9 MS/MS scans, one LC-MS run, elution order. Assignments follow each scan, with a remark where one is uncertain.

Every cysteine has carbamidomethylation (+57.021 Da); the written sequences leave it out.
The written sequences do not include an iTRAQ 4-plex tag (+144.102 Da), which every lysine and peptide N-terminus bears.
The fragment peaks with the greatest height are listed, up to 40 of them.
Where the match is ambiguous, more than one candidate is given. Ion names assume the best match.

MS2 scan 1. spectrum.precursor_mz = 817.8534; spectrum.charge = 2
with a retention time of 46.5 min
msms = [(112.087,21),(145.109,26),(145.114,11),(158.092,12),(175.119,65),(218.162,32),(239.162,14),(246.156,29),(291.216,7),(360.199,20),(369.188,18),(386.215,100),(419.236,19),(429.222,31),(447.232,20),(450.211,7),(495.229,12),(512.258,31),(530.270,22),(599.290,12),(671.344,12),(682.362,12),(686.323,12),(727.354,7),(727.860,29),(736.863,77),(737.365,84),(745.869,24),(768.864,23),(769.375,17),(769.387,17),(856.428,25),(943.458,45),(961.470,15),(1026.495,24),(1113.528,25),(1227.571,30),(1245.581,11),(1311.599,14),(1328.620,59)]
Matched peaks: {"175.119": "y(1)", "386.215": "y(3)", "246.156": "b(1)", "360.199": "b(2)", "447.232": "b(3)", "158.092": "y(1)-17", "369.188": "y(3)-17", "512.258": "y(5)-98", "682.362": "y(7)-98", "856.428": "y(9)-98", "943.458": "y(10)-98", "429.222": "b(3)-18", "530.270": "b(4)-64", "961.470": "b(9)-64", "218.162": "a(1)", "419.236": "a(3)", "768.864": "precursor-98^2", "112.087": "Imm-R-17", "145.109": "intact tag"}
Match: TNSM[Oxidation]SSSGLGS[Phospho]PNR, probability 95%

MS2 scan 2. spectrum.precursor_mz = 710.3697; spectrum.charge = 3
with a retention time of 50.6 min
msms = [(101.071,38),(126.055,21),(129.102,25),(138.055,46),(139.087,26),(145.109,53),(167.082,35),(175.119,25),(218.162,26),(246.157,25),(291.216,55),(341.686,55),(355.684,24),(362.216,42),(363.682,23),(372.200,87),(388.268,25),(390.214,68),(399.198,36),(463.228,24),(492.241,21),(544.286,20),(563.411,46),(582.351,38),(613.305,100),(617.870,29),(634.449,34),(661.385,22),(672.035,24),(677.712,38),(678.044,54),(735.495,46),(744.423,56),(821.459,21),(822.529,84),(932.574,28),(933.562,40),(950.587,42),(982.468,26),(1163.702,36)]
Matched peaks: {"291.216": "y(1)", "563.411": "y(2)", "634.449": "y(3)", "735.495": "y(4)", "822.529": "y(5)", "950.587": "y(6)", "1163.702": "y(9)", "582.351": "y(9)^2", "617.870": "y(10)^2", "661.385": "y(11)^2", "246.157": "b(1)", "390.214": "b(3)", "544.286": "b(5)", "932.574": "y(6)-18", "933.562": "y(6)-17", "744.423": "y(13)-98^2", "821.459": "y(15)-98^2", "372.200": "b(3)-18", "613.305": "b(6)-98", "982.468": "b(11)-98", "218.162": "a(1)", "362.216": "a(3)", "677.712": "precursor-98^3", "101.071": "Imm-Q", "145.109": "intact tag", "678.044": "precursor-98^3 iso1"}
Match: TGSPGS[Phospho]PSAGGVQSTAKK, probability 99%

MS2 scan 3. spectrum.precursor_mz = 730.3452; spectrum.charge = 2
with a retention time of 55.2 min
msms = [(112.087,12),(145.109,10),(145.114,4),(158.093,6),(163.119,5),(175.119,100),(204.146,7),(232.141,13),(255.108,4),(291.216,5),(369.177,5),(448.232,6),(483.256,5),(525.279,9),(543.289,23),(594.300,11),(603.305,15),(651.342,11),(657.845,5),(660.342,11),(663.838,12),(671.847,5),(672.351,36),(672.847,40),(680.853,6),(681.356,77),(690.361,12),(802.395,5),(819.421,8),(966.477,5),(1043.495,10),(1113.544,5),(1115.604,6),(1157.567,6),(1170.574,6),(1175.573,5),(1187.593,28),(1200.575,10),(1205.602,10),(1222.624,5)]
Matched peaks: {"175.119": "y(1)", "543.289": "y(5)", "232.141": "b(1)", "158.093": "y(1)-17", "525.279": "y(5)-18", "448.232": "b(3)-98", "819.421": "b(6)-98", "1187.593": "b(10)-98", "594.300": "b(10)-98^2", "204.146": "a(1)", "681.356": "precursor-98^2", "369.177": "PGVD internal", "112.087": "Imm-R-17", "145.109": "intact tag"}
Match: SFS[Phospho]SQRPGVDR, probability 60%; else SFSS[Phospho]QRPGVDR, probability 30%; else something else, probability 10%

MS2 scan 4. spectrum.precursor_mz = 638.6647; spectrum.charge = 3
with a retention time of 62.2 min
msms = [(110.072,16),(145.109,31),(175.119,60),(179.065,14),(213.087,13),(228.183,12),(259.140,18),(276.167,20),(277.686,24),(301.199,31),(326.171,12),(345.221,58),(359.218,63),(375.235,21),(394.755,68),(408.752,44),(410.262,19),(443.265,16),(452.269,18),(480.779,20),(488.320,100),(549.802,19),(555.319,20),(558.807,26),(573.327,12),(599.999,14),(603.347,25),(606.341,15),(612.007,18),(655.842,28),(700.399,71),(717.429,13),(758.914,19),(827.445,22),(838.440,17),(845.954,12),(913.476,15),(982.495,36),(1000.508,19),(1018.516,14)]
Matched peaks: {"175.119": "y(1)", "276.167": "y(2)", "375.235": "y(3)", "488.320": "y(4)", "603.347": "y(5)", "700.399": "y(6)", "277.686": "b(2)^2", "717.429": "b(3)", "359.218": "b(3)^2", "408.752": "b(4)^2", "452.269": "b(5)^2", "480.779": "b(6)^2", "259.140": "y(2)-17", "913.476": "y(9)-98", "1000.508": "y(10)-98", "443.265": "b(5)-18^2", "558.807": "b(8)-98^2", "213.087": "PD internal", "326.171": "PDL internal", "110.072": "Imm-H", "145.109": "intact tag"}
Match: HKYVSGSS[Phospho]PDLVTR, probability 95%; else HKYVSGS[Phospho]SPDLVTR, probability 5%

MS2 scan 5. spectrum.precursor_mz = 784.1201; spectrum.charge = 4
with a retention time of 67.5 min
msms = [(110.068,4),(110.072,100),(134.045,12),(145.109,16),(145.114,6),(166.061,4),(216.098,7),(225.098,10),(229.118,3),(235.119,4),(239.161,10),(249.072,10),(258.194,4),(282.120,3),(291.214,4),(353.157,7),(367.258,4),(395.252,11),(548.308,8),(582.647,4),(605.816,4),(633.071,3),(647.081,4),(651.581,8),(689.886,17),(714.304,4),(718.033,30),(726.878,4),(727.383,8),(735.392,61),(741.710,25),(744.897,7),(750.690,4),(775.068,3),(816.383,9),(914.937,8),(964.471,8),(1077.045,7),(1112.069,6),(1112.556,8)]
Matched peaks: {"134.045": "y(1)", "249.072": "y(2)", "714.304": "y(7)", "258.194": "b(1)", "395.252": "b(2)", "548.308": "b(7)^2", "605.816": "b(8)^2", "750.690": "b(15)^3", "1112.069": "b(16)-98^2", "367.258": "a(2)", "216.098": "SGA internal", "282.120": "HSG internal", "353.157": "HSGA internal", "816.383": "PESKDD internal", "110.072": "Imm-H", "145.109": "intact tag"}
Match: LHPESKDDKHGS[Phospho]YENAVHSGALDD, probability 45%; else LHPESKDDKHGSY[Phospho]ENAVHSGALDD, probability 40%; else something else, probability 15%

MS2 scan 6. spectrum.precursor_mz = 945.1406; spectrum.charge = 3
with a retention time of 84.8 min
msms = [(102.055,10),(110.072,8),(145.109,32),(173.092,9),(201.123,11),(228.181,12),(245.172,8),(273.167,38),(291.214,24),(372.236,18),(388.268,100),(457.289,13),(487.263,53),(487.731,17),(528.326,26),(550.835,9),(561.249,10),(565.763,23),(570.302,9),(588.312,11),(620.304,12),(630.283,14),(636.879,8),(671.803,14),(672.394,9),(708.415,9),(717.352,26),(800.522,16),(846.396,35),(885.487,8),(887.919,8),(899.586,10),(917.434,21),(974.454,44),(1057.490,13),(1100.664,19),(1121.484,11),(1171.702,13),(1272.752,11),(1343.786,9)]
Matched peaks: {"291.214": "y(1)", "388.268": "y(2)", "273.167": "b(1)", "372.236": "b(2)", "487.263": "b(3)", "588.312": "b(4)", "717.352": "b(5)", "846.396": "b(6)", "917.434": "b(7)", "974.454": "b(8)", "1121.484": "b(9)", "457.289": "y(3)-98", "528.326": "y(4)-98", "800.522": "y(5)-98", "899.586": "y(6)-98", "1100.664": "y(8)-98", "550.835": "y(8)-98^2", "1171.702": "y(9)-98", "1272.752": "y(10)-98", "636.879": "y(10)-98^2", "1343.786": "y(11)-98", "672.394": "y(11)-98^2", "570.302": "b(4)-18", "1057.490": "b(9)-64", "245.172": "a(1)", "173.092": "TA internal", "201.123": "VT internal", "102.055": "Imm-E", "145.109": "intact tag"}
Match: QVDTEEAGM[Oxidation]VTAATASNVKAS[Phospho]PK, probability 99%

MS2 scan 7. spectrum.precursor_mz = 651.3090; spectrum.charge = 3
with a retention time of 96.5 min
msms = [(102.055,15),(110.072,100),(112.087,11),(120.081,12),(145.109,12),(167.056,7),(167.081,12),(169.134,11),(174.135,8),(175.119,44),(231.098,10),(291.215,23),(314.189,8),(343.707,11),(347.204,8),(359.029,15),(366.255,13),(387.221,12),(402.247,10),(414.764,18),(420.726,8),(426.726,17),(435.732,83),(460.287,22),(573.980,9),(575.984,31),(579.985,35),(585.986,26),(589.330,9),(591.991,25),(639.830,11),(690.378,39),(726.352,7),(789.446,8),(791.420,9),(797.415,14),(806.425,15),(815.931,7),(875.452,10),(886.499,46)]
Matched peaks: {"175.119": "y(1)", "347.204": "y(3)", "460.287": "y(4)", "589.330": "y(5)", "690.378": "y(6)", "789.446": "y(7)", "886.499": "y(8)", "402.247": "b(3)", "314.189": "b(5)-98^2", "174.135": "a(1)", "102.055": "Imm-E", "112.087": "Imm-R-17", "145.109": "intact tag"}
Match: GSLS[Phospho]RSSS[Phospho]PVTELTAR, probability 55%; else GSLS[Phospho]RSS[Phospho]SPVTELTAR, probability 10%; else GSLS[Phospho]RS[Phospho]SSPVTELTAR, probability 10%; else GSLSRS[Phospho]SS[Phospho]PVTELTAR, probability 10%; else something else, probability 15%

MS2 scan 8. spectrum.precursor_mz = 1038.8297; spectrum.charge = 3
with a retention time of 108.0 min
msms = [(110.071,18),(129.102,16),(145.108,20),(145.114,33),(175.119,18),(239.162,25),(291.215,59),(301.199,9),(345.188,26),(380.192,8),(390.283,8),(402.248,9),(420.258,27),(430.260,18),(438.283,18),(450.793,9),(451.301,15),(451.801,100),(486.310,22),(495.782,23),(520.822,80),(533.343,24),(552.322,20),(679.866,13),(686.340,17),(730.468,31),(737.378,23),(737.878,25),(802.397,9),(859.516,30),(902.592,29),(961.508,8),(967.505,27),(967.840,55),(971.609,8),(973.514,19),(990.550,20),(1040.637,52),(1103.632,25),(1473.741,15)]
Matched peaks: {"291.215": "y(1)", "420.258": "y(2)", "533.343": "y(3)", "902.592": "y(5)", "451.801": "y(5)^2", "345.188": "b(2)", "730.468": "b(4)", "859.516": "b(5)", "430.260": "b(5)^2", "990.550": "b(6)", "495.782": "b(6)^2", "1103.632": "b(7)", "552.322": "b(7)^2", "402.248": "y(2)-18", "971.609": "y(6)-98", "486.310": "y(6)-98^2", "973.514": "b(6)-17", "679.866": "b(10)-98^2", "1473.741": "b(11)-98", "737.378": "b(11)-98^2", "145.108": "intact tag", "737.878": "b(11)-98^2 iso1"}
Match: AEIKEMLAS[Phospho]DDEEESS[Phospho]PKIEK, probability 98%

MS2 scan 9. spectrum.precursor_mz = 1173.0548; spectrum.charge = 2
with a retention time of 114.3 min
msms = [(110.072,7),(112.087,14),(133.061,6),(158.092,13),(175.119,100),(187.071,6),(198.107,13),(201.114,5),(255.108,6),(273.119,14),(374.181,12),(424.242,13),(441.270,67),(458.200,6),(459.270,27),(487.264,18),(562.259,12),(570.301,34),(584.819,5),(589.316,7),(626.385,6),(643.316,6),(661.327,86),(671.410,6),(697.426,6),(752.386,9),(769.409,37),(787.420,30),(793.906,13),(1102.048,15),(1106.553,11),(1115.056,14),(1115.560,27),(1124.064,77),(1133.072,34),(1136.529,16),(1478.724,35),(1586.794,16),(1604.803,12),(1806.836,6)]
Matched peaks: {"175.119": "y(1)", "562.259": "y(5)", "661.327": "y(6)", "1136.529": "y(11)", "1478.724": "y(15)", "158.092": "y(1)-17", "273.119": "y(2)-17", "458.200": "y(4)-17", "643.316": "y(6)-18", "441.270": "b(3)-98", "769.409": "b(7)-98", "584.819": "b(12)-98^2", "1586.794": "b(16)-98", "793.906": "b(16)-98^2", "1124.064": "precursor-98^2", "187.071": "AD internal", "112.087": "Imm-R-17"}
Match: RGT[Phospho]GGVDTAAVGGVFDVSNADR, probability 90%

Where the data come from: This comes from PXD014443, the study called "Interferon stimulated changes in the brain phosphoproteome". The sample comes from Mus musculus. Sample conditions: material: primary astrocytes; extract: singly phosphorylated peptides; fraction: 2. The enzyme used for digestion was trypsin. The experiment used Q Exactive as its mass spectrometer.